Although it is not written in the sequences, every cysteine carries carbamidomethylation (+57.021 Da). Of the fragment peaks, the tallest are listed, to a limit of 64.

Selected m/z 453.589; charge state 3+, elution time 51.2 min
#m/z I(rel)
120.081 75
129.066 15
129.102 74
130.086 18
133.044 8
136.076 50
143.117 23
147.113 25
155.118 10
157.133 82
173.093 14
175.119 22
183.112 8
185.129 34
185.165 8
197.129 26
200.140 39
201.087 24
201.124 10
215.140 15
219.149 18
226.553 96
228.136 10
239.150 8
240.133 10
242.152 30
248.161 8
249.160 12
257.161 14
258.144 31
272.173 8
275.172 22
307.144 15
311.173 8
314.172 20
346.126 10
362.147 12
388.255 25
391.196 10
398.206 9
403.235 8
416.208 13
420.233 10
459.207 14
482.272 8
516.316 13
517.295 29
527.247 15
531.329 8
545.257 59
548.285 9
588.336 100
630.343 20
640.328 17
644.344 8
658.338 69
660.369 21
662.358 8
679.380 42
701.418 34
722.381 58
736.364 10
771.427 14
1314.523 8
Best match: KASEELLAELQK (99%)
Modified residues: none | Formula: C59H103N15O21 | Matched intensity: 44% | Backbone bonds with an ion: 9 of 11 | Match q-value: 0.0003 | Taxon: Fervidobacterium changbaicum | Order taken from the database: K1-A2, S3-E4
Peaks accounted for: y1-H2O (129.102), y1-NH3 (130.086), y1 (147.113), b2-NH3 (183.112), b2 (200.140), y2-H2O (257.161), y2-NH3 (258.144), y2 (275.172), int. LAE (314.172), int. SEE (346.126), y3 (388.255), b4-H2O (398.206), b4 (416.208), int. SEEL (459.207), y4 (517.295), b5-H2O (527.247), b5 (545.257), y5 (588.336), a6 (630.343), b6-H2O (640.328), b6 (658.338), y6 (701.418), b7 (771.427)

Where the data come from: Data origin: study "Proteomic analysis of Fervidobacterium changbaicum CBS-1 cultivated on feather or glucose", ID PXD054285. Organism(s): Fervidobacterium changbaicum. Conditions of this sample: strain: CBS-1; genome: CP026721. Digestion enzyme: trypsin. Data acquired on Orbitrap Exploris 480.